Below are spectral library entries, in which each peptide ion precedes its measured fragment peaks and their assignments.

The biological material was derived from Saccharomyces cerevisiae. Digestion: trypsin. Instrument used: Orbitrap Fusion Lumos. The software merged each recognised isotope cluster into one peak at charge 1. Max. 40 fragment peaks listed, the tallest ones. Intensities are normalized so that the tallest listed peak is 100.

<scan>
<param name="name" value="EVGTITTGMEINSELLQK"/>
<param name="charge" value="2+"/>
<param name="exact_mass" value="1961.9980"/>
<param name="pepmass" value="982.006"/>
<mz_values>183.113 197.128 201.124 211.108 215.139 228.135 229.118 240.134 243.133 246.125 257.161 258.145 268.129 274.120 275.173 315.204 351.167 353.219 369.178 387.188 388.256 472.276 482.261 501.341 600.339 618.345 630.381 717.418 798.432 831.459 944.542 959.500 1073.580 1204.626 1261.648 1306.146 1362.695 1446.708 1463.744 1576.822</mz_values>
<intensity_values>14 16 35 16 16 15 19 15 10 10 16 19 11 10 12 18 56 10 54 18 14 11 10 26 13 12 16 22 11 44 21 11 25 21 80 10 61 14 100 19</intensity_values>
<annotation>"" "int. TI-H2O" "a2" "b2-H2O" "int. TI" "int. IN" "b2" "" "int. EI" "" "y2-H2O" "a3" "b3-H2O" "" "y2" "" "" "" "b4-H2O" "b4" "y3" "" "b5-H2O" "y4" "" "" "y5" "y6" "" "y7" "y8" "" "y9" "y10" "y11" "" "y12" "y13-NH3" "y13" "y14"</annotation>
</scan>
Confidence: near certain